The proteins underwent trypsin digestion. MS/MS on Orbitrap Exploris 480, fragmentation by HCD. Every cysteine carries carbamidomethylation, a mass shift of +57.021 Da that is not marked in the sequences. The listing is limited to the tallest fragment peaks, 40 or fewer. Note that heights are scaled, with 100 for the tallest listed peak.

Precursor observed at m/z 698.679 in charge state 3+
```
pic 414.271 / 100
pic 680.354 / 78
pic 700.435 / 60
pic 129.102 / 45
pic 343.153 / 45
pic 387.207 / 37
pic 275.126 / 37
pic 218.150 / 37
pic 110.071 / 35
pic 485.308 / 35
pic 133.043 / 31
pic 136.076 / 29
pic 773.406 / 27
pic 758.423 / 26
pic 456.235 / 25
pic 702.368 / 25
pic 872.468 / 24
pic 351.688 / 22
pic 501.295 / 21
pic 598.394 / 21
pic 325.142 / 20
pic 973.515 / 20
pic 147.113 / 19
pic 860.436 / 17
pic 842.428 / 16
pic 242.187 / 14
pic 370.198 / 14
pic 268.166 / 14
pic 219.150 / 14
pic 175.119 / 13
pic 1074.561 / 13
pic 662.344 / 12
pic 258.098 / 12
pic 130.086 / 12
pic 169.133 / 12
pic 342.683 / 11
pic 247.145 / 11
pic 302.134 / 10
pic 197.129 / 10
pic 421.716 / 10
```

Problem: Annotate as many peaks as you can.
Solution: 147.113 [y1 +K]; 218.150 [y2 +A]; 414.271 [y4 +PV]; 485.308 [y5 +A]; 598.394 [y6 +L]; 758.423 [y7 +C]; 872.468 [y8 +N]; 973.515 [y9 +T]; 1074.561 [y10 +T]; 275.126 [b2 +HH]; 501.295 [b4 +II]; 702.368 [b6 +SN]; 351.688 [b6++]; 773.406 [b7 +A]; 387.207 [b7++]; 860.436 [b8 +S]; 129.102 [y1-H2O]; 130.086 [y1-NH3]; 370.198 [b3-H2O]; 342.683 [b6-H2O++]; 842.428 [b8-H2O]; 421.716 [b8-H2O++]; 169.133 [int. PV-CO]; 197.129 [int. PV]; 268.166 [int. APV]; 110.071 [immonium H]; 133.043 [immonium C(cam)]

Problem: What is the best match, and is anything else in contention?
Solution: HHIISNASCTTNCLAPVAK 99%

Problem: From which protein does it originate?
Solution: Glyceraldehyde-3-phosphate dehydrogenase (gap, A0A857DIQ6), residues 145 to 163.

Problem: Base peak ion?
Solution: Assignment for m/z 414.271: y4, i.e. the last 4 residues (PVAK), charge 1+.